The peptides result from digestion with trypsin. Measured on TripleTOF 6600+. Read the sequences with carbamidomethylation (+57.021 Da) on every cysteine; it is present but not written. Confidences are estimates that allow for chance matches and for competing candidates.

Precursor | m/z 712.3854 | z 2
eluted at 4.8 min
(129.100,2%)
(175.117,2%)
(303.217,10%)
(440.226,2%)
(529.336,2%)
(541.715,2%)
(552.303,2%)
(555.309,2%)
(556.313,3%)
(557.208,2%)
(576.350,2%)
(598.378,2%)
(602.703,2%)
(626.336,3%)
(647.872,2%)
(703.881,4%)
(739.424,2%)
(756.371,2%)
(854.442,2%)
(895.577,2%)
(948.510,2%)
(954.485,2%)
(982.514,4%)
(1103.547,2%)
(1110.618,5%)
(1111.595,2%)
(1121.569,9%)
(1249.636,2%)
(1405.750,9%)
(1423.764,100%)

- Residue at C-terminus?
  R (arginine).

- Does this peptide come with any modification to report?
  Nope.

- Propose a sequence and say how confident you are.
  EAIKQDIAHDKR
Confidence: confident

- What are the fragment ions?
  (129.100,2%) [?]
(175.117,2%) [y1]
(303.217,10%) [y2]
(440.226,2%) [?]
(529.336,2%) [?]
(541.715,2%) [?]
(552.303,2%) [?]
(555.309,2%) [y4]
(556.313,3%) [?]
(557.208,2%) [?]
(576.350,2%) [?]
(598.378,2%) [?]
(602.703,2%) [?]
(626.336,3%) [y5]
(647.872,2%) [y11++]
(703.881,4%) [parent-NH3++]
(739.424,2%) [y6]
(756.371,2%) [?]
(854.442,2%) [y7]
(895.577,2%) [?]
(948.510,2%) [?]
(954.485,2%) [?]
(982.514,4%) [y8]
(1103.547,2%) [b10-H2O]
(1110.618,5%) [y9]
(1111.595,2%) [?]
(1121.569,9%) [b10]
(1249.636,2%) [b11]
(1405.750,9%) [?]
(1423.764,100%) [?]

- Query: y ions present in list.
  y1, y2, y4, y5, y6, y7, y8, y9 and y11.

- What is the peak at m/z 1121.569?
  The peak at m/z 1121.569 belongs to b10, i.e. the first 10 residues (EAIKQDIAHD), charge 1+.

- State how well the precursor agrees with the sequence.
  The calculated m/z comes out at 712.3862, for an error of -1.2 ppm.

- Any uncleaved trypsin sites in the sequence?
  n = 2; after K4 and K11.